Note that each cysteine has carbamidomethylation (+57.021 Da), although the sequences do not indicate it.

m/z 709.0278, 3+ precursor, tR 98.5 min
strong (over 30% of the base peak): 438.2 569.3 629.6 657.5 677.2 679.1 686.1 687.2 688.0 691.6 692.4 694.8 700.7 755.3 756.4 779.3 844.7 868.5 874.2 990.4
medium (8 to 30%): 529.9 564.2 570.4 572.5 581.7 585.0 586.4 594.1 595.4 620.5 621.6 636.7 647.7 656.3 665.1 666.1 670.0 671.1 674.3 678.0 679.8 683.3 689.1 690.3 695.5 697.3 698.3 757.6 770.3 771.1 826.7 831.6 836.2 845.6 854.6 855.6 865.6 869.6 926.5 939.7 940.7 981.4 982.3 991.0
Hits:
  REGLSLTEEK[Carbamyl]ALWMYQK, medium
  [Carbamyl]-REGLSLTEEKALWMYQK, very low
These differ only in where the modification sits.
Species: Bacillus subtilis
Observed mass: 2124.062 Da
Fragment assignments for the leading candidate:
ion	m/z
y3	438.2
y4	569.3
y4 M+1	570.4
b10++	594.1
y9++ or b11-H2O++	620.5
b11++	629.6
b6	656.3
b12++	686.1
y5	755.3
y5 M+1	756.4
b13++	779.3
b14++	844.7
y6	868.5
y6 M+1	869.6
b16++	990.4

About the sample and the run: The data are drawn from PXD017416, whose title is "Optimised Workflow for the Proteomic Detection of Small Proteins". The material is from Bacillus subtilis subsp. subtilis str. 168. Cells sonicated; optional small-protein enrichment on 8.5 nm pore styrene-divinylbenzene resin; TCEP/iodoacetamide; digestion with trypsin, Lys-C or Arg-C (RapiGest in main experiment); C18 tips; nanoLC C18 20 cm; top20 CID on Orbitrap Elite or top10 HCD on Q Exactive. Sample details: strain: 168 trp+; material: cells; extract: Lys-C digest; method: LTQ Orbitrap Elite, CID. The peptides come from proteins digested with trypsin. These are CID spectra. Low-resolution MS/MS; allow 0.5 m/z on fragment masses.